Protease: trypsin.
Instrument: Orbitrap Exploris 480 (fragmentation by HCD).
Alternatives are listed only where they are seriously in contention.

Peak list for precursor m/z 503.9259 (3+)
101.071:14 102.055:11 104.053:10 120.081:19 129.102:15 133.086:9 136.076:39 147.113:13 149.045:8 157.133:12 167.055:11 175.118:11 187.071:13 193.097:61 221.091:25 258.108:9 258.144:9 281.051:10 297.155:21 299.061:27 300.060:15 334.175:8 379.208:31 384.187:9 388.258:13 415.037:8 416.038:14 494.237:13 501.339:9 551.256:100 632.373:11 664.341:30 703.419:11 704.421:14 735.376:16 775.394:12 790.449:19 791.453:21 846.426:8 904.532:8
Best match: YGIVGVGEAIGDGFR - 99%
Mods: none; Calculated mass: 1508.7623 Da; Explained intensity: 57%; Cleavages seen: 8 of 14; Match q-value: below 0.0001; Observed mass: 1508.756 Da
Fragment assignments: E immonium at 102.06 | F immonium at 120.08 | Y immonium at 136.08 | y1 at 175.12 | internal-GE at 187.07 | a2 at 193.10 | b2 at 221.09 | internal-GEA at 258.11 | b3 at 334.18 | y3 at 379.21 | y4 at 494.24 | y5 at 551.26 | y6 at 664.34 | y7 at 735.38 | b8 at 775.39 | b9 at 846.43
Looks chimeric with: GYSPAQISAMILQK (3+, m/z 502.94): y1 at 147.11 | y4 at 501.34 | y5 at 632.37 | y6 at 703.42 | y7 at 790.45